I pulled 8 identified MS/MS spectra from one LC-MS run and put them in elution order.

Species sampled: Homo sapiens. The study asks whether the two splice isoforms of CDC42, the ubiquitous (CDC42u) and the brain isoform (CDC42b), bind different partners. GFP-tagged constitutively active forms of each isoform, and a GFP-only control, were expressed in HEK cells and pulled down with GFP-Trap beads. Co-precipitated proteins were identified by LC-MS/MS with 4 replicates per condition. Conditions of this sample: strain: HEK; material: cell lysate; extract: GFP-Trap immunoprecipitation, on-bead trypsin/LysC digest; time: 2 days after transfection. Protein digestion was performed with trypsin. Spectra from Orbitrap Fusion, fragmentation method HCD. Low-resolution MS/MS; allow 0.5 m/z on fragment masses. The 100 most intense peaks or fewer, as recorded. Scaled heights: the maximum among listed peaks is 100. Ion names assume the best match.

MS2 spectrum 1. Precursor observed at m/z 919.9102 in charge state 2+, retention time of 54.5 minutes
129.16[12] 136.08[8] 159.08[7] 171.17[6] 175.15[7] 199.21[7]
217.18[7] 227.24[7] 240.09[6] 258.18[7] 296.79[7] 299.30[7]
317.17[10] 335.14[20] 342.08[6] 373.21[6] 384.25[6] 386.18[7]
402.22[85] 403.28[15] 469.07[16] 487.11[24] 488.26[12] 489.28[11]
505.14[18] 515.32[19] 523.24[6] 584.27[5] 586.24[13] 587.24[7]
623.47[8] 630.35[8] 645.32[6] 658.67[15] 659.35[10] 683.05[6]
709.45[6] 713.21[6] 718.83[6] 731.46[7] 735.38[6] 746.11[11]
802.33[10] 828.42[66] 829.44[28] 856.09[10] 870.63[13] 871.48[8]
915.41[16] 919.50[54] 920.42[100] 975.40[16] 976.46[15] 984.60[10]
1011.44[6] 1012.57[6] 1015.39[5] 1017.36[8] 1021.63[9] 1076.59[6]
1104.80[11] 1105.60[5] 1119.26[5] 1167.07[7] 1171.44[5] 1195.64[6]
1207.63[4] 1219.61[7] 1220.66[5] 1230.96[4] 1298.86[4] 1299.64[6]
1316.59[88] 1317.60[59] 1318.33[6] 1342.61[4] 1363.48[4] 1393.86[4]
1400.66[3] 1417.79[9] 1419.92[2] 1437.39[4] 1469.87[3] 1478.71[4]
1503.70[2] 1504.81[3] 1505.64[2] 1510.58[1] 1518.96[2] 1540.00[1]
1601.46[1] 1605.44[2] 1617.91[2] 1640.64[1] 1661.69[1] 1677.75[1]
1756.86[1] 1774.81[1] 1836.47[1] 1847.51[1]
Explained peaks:
- y4, 402.22
- y5 +I, 515.32
- y6 +D, 630.35
- y7 +T, 731.46
- y8 +P, 828.42
- y9 +F, 975.40
- y11 +DE, 1219.61
- y12 +P, 1316.59
- y12^2, 658.67
- y13 +T, 1417.79
- y13^2, 709.45
- y14 +S, 1504.81
- b4, 335.14
- b6 +ST, 523.24
- b8 +PD, 735.38
- b10 +EF, 1011.44
- y1-H2O, 129.16
- y4-H2O, 384.25
- y12-NH3, 1299.64
- y13-NH3, 1400.66
- b4-H2O, 317.17
- b6-H2O, 505.14
- y4 M+1, 403.28
- y8 M+1, 829.44
- y11 M+1, 1220.66
- y12 M+1, 1317.60
- y14 M+1, 1505.64
Putative peptide: SCGSSTPDEFPTDIPGTK (0.90)

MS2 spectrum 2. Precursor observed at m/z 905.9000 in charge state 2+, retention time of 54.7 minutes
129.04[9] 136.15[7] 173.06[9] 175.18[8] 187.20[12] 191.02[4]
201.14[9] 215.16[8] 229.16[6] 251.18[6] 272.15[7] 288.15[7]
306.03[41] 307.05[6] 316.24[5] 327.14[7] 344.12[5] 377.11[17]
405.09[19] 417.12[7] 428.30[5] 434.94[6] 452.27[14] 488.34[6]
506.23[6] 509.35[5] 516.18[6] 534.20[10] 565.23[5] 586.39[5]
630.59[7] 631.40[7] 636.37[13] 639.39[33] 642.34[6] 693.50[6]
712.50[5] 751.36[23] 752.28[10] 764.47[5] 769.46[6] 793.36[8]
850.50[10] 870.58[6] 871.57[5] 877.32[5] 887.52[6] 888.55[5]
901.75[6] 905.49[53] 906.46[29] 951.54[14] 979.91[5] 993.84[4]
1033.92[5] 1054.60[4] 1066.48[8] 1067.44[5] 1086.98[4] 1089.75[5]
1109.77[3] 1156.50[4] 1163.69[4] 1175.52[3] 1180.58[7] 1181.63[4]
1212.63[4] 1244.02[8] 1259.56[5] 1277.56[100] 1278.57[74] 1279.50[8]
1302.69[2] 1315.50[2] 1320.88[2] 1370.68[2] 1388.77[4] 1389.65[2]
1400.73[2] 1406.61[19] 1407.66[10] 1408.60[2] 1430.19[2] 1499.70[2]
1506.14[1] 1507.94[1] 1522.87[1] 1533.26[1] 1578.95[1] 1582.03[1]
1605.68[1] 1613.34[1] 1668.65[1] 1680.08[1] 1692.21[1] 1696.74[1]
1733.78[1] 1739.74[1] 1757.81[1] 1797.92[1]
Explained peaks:
- y1 +R, 175.18
- y3 +YN, 452.27
- y4 +L, 565.23
- y5 +A, 636.37
- y6 +D, 751.36
- y7 +V, 850.50
- y8 +T, 951.54
- y9 +D, 1066.48
- y10 +N, 1180.58
- y11 +P, 1277.56
- y11^2, 639.39
- y12 +E, 1406.61
- b2 +SC, 191.02
- b3 +D, 306.03
- b4 +V, 405.09
- b5 +E, 534.20
- b11, 1175.52
- y2-NH3, 272.15
- y11-H2O, 1259.56
- y12-H2O, 1388.77
- b2-H2O, 173.06
- b3-H2O, 288.15
- b5-H2O, 516.18
- a4, 377.11
- a5, 506.23
- Y immonium, 136.15
- y6 M+1, 752.28
- y9 M+1, 1067.44
- y10 M+1, 1181.63
- y11 M+1, 1278.57
- y12 M+1, 1407.66
Putative peptide: SCDVEPNDTVDALYNR (0.90)

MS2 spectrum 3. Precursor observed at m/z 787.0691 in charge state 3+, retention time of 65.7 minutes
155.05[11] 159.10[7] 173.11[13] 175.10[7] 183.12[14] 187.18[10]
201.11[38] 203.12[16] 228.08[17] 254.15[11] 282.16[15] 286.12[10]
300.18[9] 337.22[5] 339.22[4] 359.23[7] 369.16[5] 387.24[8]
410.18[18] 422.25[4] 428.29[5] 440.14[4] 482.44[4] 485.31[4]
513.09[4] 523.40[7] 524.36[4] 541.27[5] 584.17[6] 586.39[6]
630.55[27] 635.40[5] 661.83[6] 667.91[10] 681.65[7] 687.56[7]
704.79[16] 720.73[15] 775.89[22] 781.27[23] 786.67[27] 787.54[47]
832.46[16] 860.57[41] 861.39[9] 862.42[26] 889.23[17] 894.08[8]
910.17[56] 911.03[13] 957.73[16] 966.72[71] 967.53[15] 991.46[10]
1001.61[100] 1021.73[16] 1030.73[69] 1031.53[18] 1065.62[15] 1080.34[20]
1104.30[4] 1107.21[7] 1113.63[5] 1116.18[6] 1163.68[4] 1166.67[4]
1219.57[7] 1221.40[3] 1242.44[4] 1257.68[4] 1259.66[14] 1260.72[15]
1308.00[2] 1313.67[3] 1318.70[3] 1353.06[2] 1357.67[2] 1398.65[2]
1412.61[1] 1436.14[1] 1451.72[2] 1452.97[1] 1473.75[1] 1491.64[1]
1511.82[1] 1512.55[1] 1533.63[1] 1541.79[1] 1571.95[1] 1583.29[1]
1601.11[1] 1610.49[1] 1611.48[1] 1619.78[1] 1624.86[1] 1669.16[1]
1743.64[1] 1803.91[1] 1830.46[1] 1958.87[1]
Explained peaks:
- y7, 862.42
- y8 +E, 991.46
- y10 +EV, 1219.57
- y14^2, 860.57
- y15^2 +V, 910.17
- y16^2 +L, 966.72
- y17^2 +Q, 1030.73
- y17^3, 687.56
- y18^2 +V, 1080.34
- y18^3, 720.73
- b2 +EA, 201.11
- b3 +V, 300.18
- b4 +Q, 428.29
- b5 +L, 541.27
- b11^2, 635.40
- y16-H2O^2, 957.73
- y17-H2O^2, 1021.73
- b2-H2O, 183.12
- b3-H2O, 282.16
- b4-H2O, 410.18
- b5-H2O, 523.40
- a2, 173.11
- parent-H2O^3, 781.27
Putative peptide: EAVQLVNTREEVEDLCRLDK (0.90)

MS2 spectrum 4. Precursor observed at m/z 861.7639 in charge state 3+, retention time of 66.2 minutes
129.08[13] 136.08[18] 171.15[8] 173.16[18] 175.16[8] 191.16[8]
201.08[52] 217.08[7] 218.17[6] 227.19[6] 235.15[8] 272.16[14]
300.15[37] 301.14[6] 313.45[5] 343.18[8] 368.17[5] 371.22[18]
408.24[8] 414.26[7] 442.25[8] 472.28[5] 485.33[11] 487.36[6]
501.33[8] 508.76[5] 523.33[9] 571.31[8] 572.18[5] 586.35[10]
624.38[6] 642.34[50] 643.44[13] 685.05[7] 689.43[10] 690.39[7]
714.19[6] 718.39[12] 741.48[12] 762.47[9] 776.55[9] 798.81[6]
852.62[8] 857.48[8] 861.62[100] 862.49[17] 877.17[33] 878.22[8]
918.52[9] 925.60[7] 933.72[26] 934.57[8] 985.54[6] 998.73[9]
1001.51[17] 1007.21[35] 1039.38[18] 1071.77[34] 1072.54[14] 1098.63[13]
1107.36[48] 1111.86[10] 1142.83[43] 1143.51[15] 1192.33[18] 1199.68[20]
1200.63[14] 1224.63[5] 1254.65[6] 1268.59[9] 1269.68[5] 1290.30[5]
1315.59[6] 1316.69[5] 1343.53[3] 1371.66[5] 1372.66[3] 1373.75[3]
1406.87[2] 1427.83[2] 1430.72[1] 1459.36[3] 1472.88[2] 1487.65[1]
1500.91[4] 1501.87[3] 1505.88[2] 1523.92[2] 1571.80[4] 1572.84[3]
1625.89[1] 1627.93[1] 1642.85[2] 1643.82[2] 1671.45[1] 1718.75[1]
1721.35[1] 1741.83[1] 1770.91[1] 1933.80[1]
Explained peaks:
- y3 +FNK, 408.24
- y5 +PH, 642.34
- y6 +V, 741.48
- y10^2, 586.35
- y11 +P, 1268.59
- y13 +RV, 1523.92
- y13^2, 762.47
- y13^3, 508.76
- y15^2 +ND, 877.17
- y16^2 +L, 933.72
- y17^2 +F, 1007.21
- y18^2 +E, 1071.77
- y19^2 +A, 1107.36
- y20^2 +A, 1142.83
- y21^2 +V, 1192.33
- b2 +AE, 201.08
- b3 +V, 300.15
- b4 +A, 371.22
- b5 +A, 442.25
- b6 +E, 571.31
- b7 +F, 718.39
- b12, 1315.59
- y1-H2O, 129.08
- y5-H2O, 624.38
- y9-H2O, 1039.38
- a2, 173.16
- a3, 272.16
- a4, 343.18
- a5, 414.26
- y5 M+1, 643.44
- y11 M+1, 1269.68
- b12 M+1, 1316.69
Putative peptide: AEVAAEFLNDRVPNCNVVPHFNK (0.90)

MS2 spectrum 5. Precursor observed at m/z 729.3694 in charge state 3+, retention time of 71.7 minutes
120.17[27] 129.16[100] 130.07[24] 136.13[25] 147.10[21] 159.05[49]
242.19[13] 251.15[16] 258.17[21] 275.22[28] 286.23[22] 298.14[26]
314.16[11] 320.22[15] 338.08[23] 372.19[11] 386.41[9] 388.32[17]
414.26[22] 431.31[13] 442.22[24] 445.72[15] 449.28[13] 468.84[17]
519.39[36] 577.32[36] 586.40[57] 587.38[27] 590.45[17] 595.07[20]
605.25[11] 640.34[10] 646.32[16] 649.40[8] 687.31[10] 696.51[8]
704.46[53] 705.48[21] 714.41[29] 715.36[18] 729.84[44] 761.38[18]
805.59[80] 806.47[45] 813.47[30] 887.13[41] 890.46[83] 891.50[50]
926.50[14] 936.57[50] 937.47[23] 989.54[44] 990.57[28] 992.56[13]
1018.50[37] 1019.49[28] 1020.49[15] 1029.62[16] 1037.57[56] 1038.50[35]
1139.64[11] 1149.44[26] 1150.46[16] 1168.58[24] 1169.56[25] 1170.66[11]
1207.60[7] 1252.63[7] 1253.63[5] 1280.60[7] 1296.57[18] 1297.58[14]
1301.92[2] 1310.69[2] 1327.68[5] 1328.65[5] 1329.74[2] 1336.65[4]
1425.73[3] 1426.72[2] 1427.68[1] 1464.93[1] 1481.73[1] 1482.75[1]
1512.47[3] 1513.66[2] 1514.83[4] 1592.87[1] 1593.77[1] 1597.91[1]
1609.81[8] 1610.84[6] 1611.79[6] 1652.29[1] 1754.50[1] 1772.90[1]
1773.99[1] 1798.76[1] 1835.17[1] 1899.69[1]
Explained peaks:
- y1 +K, 147.10
- y2 +K, 275.22
- y3 +L, 388.32
- y4 +M, 519.39
- y5 +A, 590.45
- y6 +N, 704.46
- y8 +FW, 1037.57
- y9 +M, 1168.58
- y11 +EQ, 1425.73
- y13 +PS, 1609.81
- y13^2, 805.59
- y14 +Y, 1772.90
- y14^2, 887.13
- y15^2 +V, 936.57
- y16^2 +W, 1029.62
- b3 +KWV, 414.26
- b4 +Y, 577.32
- b6 +PS, 761.38
- b8 +EQ, 1018.50
- b9 +M, 1149.44
- b14, 1798.76
- y1-H2O, 129.16
- y2-NH3, 258.17
- b2-NH3, 298.14
- b7^2 or y7^2, 445.72
- y7 or b7, 890.46
- b10 or y10, 1296.57
- F immonium, 120.17
- Y immonium, 136.13
- W immonium, 159.05
- y6 M+1, 705.48
- b8 M+1, 1019.49
- y8 M+1, 1038.50
- b9 M+1, 1150.46
- y11 M+1, 1426.72
- y13 M+1, 1610.84
- y14 M+1, 1773.99
Putative peptide: KWVYPSEQMFWNAMLKK (0.99)

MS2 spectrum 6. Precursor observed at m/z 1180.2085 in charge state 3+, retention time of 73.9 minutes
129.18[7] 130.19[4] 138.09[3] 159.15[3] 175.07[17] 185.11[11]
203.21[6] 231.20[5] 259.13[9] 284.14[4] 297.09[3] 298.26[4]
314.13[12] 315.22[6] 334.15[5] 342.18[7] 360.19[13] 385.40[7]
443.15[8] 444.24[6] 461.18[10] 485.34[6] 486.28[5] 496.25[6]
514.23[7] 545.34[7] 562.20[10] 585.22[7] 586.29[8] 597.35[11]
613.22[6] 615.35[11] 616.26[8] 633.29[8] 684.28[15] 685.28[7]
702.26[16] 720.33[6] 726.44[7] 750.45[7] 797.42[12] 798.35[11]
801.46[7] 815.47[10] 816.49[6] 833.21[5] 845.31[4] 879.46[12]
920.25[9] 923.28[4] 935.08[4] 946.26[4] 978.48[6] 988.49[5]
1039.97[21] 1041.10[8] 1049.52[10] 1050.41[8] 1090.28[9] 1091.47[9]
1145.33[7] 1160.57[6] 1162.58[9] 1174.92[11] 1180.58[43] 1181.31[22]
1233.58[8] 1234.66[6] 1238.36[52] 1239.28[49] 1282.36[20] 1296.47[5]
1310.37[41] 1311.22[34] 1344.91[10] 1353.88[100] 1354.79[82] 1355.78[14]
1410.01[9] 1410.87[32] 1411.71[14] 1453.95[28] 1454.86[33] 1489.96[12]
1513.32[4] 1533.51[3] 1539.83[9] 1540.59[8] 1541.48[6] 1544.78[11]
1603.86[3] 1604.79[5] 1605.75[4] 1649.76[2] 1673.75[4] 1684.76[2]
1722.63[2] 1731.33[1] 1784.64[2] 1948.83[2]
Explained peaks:
- y1 +R, 175.07
- y6, 750.45
- y7 +E, 879.46
- y8 +V, 978.48
- y9 +A, 1049.52
- y10 +L, 1162.58
- y11 +A, 1233.58
- y14 +HSS, 1544.78
- y23^2, 1238.36
- y25^2 +GS, 1310.37
- y26^2 +S, 1353.88
- y27^2 +I, 1410.01
- y28^2 +S, 1453.95
- y30^2 +TA, 1539.83
- b2 +TT, 203.21
- b4 +EE, 461.18
- b5 +T, 562.20
- b6 +A, 633.29
- b7 +S, 720.33
- b8 +I, 833.21
- b9 +S, 920.25
- b2-H2O, 185.11
- b3-H2O, 314.13
- b4-H2O, 443.15
- b6-H2O, 615.35
- b7-H2O, 702.26
- b8-H2O, 815.47
- b8-H2O M+1, 816.49
- y9 M+1, 1050.41
- y11 M+1, 1234.66
Putative peptide: TTEETASISGSPAESSCQVEHSSALAVEELGFER (0.90)

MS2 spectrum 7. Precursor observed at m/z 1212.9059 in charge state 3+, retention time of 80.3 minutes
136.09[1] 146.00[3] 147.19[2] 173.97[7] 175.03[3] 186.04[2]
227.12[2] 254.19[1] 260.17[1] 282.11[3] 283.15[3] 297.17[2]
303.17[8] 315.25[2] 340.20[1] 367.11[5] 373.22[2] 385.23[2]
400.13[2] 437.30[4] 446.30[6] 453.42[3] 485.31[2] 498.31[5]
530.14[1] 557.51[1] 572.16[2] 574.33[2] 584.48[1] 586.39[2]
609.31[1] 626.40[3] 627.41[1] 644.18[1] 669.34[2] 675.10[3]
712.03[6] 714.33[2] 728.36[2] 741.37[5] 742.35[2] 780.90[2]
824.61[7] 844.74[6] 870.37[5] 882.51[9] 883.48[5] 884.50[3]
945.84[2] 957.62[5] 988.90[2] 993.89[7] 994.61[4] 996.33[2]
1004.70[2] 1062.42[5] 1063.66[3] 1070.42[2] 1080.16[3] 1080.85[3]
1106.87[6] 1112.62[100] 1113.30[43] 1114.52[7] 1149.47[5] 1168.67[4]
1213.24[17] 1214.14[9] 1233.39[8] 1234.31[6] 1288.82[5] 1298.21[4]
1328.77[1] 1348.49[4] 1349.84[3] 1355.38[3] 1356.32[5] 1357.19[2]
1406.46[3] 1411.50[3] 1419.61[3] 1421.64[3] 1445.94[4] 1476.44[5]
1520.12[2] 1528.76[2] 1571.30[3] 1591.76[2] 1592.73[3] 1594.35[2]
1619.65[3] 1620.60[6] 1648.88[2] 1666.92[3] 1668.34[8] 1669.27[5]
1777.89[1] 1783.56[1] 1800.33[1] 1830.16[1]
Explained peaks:
- y4, 446.30
- y7 +PGK, 728.36
- y9 +PG, 882.51
- y12 +SAQ, 1168.67
- y15 +PGV, 1421.64
- y17^2 +PE, 824.61
- y24^2, 1233.39
- y26^2 +DE, 1355.38
- y32^3, 1112.62
- b1 +[+42.0106]-M, 173.97
- b2 +E, 303.17
- b3 +P, 400.13
- b6-H2O, 669.34
- y9 M+1, 883.48
Putative peptide: [+42.0106]-MEPPSCIQDEPFPHPLEPEPGVSAQPGPGKPSDK (0.90)

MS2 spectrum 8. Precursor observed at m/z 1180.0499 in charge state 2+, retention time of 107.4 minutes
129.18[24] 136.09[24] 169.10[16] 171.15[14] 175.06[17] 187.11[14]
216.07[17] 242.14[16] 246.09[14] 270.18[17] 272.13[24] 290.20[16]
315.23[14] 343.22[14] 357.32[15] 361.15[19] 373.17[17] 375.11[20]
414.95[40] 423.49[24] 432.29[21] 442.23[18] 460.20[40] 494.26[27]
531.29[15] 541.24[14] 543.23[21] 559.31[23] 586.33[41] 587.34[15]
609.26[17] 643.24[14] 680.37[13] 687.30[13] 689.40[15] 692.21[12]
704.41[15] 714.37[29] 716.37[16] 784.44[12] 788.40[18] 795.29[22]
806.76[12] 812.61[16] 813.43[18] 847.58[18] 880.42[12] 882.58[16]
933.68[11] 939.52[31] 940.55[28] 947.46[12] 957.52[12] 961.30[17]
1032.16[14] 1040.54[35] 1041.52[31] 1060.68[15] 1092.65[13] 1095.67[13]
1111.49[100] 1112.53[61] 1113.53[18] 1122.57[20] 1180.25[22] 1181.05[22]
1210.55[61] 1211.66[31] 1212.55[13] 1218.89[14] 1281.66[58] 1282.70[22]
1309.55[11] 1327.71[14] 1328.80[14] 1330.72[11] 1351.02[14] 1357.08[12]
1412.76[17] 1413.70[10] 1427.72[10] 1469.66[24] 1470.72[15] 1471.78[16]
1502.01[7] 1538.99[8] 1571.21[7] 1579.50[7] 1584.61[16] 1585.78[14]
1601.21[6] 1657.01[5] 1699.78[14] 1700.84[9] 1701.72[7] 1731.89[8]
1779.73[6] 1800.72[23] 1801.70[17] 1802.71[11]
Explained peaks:
- y4, 494.26
- y5 +D, 609.26
- y6 +W, 795.29
- y8 +GS, 939.52
- y9 +T, 1040.54
- y10 +A, 1111.49
- y11 +V, 1210.55
- y12 +A, 1281.66
- y13 +M, 1412.76
- y14 +G, 1469.66
- y15 +D, 1584.61
- y16 +D, 1699.78
- y17 +T, 1800.72
- b2 +VS, 187.11
- b3 +C, 290.20
- b5 +LG, 460.20
- b6 +V, 559.31
- b10, 947.46
- y2-H2O, 242.14
- b2-H2O, 169.10
- b3-H2O, 272.13
- b5-H2O, 442.23
- b6-H2O, 541.24
- a4, 375.11
- a6, 531.29
- y10 M+1, 1112.53
- y11 M+1, 1211.66
- y12 M+1, 1282.70
- y13 M+1, 1413.70
- y14 M+1, 1470.72
- y15 M+1, 1585.78
- y16 M+1, 1700.84
- y17 M+1, 1801.70
Putative peptide: VSCLGVTDDGMAVATGSWDSFLK (0.90)